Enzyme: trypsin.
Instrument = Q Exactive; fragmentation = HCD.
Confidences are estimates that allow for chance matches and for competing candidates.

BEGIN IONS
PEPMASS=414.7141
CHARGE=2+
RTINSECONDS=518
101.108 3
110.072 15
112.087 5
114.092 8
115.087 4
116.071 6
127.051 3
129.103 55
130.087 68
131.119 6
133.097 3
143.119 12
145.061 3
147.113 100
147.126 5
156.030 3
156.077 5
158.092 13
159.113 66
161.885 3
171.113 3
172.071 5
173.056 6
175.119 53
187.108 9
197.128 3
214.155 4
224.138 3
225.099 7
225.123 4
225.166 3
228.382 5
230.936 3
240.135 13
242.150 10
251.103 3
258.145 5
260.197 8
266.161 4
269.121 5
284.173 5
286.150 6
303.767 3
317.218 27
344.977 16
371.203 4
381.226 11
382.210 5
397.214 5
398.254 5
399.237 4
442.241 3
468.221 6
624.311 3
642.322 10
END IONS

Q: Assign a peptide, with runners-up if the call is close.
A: SVAEASHK - 0.99

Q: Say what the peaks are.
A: imm(K) at 101.108 | imm(H) at 110.072 | y(1)-H2O at 129.103 | y(1)-NH3 at 130.087 | int(VA-CO) at 143.119 | y(1) at 147.113 | a(2) at 159.113 | int(VA) at 171.113 | b(2) at 187.108 | int(SH) at 225.099 | b(3)-H2O at 240.135 | b(3) at 258.145 | y(2)-H2O at 266.161 | y(2) at 284.173 | y(3) at 371.203 | y(4) at 442.241 | y(6)-H2O at 624.311 | y(6) at 642.322

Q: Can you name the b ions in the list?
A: b2 and b3.

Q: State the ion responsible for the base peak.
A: The peak at m/z 147.113 is y(1): the last residue (K), charge 1+.

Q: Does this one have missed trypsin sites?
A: Zero missed sites.

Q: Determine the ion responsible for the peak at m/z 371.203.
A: At m/z 371.203: y(3), corresponding to the last 3 residues (SHK), charge 1+.